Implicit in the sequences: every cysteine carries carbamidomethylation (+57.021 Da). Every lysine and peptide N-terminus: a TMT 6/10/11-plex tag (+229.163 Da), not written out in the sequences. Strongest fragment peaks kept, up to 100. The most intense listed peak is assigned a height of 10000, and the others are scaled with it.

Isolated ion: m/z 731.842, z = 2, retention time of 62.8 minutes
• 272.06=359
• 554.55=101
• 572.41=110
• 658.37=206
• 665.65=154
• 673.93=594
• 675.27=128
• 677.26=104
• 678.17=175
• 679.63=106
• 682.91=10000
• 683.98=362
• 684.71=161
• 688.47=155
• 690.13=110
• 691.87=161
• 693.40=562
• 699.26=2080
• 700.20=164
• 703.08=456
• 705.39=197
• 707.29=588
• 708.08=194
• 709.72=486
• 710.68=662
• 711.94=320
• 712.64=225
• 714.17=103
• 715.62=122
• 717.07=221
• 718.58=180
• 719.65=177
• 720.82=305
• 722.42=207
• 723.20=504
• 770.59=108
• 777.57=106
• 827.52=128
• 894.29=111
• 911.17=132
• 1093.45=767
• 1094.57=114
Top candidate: DSTYSQLS[+79.9663]PR (0.55)
Fragment annotation:
prec-H3PO4++	682.91
b8-H3PO4+	1093.45
y2+	272.06
b8-H3PO4+ isotope	1094.57

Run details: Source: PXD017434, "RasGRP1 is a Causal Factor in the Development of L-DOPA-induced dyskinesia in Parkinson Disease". Derived from Mus musculus. The sample: material: striatum; treatment: L-DOPA; extract: phosphopeptide enrichment (Fe-NTA). Proteolysis was carried out with trypsin. Fragmentation by CID; spectra measured on Orbitrap Fusion. Fragment m/z values are accurate only to about 0.5.